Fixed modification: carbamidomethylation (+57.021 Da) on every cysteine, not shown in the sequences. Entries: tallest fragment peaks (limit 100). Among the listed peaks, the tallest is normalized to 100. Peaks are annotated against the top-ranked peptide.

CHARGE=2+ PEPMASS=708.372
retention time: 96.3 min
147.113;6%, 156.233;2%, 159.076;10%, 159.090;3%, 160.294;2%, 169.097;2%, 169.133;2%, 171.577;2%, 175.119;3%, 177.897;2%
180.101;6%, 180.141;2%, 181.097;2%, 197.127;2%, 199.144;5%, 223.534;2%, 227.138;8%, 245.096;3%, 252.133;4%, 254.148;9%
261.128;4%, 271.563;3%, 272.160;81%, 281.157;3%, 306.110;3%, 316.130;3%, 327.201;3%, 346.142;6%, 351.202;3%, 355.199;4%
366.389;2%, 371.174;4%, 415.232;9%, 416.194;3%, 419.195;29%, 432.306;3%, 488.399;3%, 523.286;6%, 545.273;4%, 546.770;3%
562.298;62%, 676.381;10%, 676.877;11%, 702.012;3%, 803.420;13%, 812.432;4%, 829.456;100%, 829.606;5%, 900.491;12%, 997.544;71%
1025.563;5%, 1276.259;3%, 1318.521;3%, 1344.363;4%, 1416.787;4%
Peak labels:
| m/z | ion |
|---|---|
| 147.113 | y1 |
| 351.202 | y3 |
| 562.298 | y5 |
| 829.456 | y8 |
| 415.232 | y8²⁺ |
| 900.491 | y9 |
| 997.544 | y10 |
| 159.076 | b2 |
| 272.160 | b3 |
| 419.195 | b4 |
| 545.273 | y5-NH3 |
| 812.432 | y8-NH3 |
| 254.148 | b3-H2O |
| 355.199 | b4-CH4SO |
| 523.286 | b6-CH4SO |
| 169.097 | internal-PA |
| 245.096 | internal-M[Oxidation]P |
| 261.128 | internal-LM[Oxidation] |
| 316.130 | internal-M[Oxidation]PA |
| 416.194 | internal-PNGF |
Call: TGLM[Oxidation]PAPGLPNGFK [0.99]
Formula: C64H102N16O18S
Monoisotopic mass: 1414.7279 Da
Bonds covered: 8 of 13
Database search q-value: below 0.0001
Protein's organism: Bdellovibrio bacteriovorus
Measured neutral mass: 1414.729 Da
Order not fixed by the main ion series: T1-G2, P7-L9, P10-N11, G12-F13

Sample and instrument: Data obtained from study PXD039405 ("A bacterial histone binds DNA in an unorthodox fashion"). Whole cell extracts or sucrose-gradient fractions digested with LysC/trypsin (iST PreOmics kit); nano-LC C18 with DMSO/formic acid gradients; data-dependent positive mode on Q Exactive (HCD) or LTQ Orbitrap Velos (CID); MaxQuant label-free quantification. The peptides result from digestion with trypsin. Fragmentation technique: HCD.